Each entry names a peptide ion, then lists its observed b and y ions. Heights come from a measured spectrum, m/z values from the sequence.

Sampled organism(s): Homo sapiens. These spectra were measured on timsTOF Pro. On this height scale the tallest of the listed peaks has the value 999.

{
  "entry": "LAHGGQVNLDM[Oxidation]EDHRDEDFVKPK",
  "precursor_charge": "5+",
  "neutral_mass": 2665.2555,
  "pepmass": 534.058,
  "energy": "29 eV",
  "peak_mz": [244.17, 282.65, 322.19, 372.26, 379.21, 436.23, 564.29, 618.40, 635.83, 641.30, 663.36, 693.34, 733.42, 757.87, 777.40, 831.38, 845.39, 888.90],
  "i": [395, 848, 428, 747, 201, 848, 907, 336, 512, 437, 999, 201, 101, 512, 218, 764, 353, 445],
  "label": ["y2", "b6++", "b3", "y3", "b4", "b5", "b6", "y5", "y10++", "b12++", "b7", "y11++", "y6", "y12++", "b8", "y13++", "b15++", "y14++"]
}

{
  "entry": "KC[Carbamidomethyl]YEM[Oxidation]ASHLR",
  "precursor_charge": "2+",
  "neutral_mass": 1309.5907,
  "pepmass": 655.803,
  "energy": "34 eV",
  "peak_mz": [288.20, 289.13, 425.26, 452.20, 512.29, 583.33, 730.37, 859.41, 1022.47, 1023.40, 1182.50],
  "i": [338, 510, 158, 413, 489, 999, 420, 303, 165, 172, 262],
  "label": ["y2", "b2", "y3", "b3", "y4", "y5", "y6", "y7", "y8", "b8", "y9"]
}

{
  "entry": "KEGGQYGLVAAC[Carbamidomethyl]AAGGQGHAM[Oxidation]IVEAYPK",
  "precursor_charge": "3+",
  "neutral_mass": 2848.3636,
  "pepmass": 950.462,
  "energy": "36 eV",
  "peak_mz": [244.17, 372.19, 407.23, 478.27, 500.25, 587.80, 607.31, 663.31, 688.84, 706.38, 720.33, 737.36, 808.40, 833.42, 959.45, 1003.52, 1008.99, 1015.96, 1122.04, 1175.57, 1186.56, 1222.08, 1303.61, 1352.14],
  "i": [999, 573, 370, 505, 550, 797, 741, 449, 808, 370, 404, 707, 707, 707, 370, 573, 943, 112, 696, 483, 606, 281, 471, 528],
  "label": ["y2", "b4", "y3", "y4", "b5", "y10++", "y5", "b6", "b14++", "y6", "b7", "y14++", "y16++", "b8", "y19++", "b10", "y20++", "b21++", "b23++", "y23++", "b24++", "b25++", "b26++", "b27++"]
}

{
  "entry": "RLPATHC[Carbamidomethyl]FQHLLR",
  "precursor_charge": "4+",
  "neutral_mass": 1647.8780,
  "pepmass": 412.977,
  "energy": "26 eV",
  "peak_mz": [270.19, 288.20, 401.29, 418.71, 438.28, 492.25, 538.35, 539.33, 666.40, 676.39],
  "i": [801, 812, 801, 572, 260, 791, 999, 770, 114, 728],
  "label": ["b2", "y2", "y3", "b7++", "b4", "b8++", "y4", "b5", "y5", "b6"]
}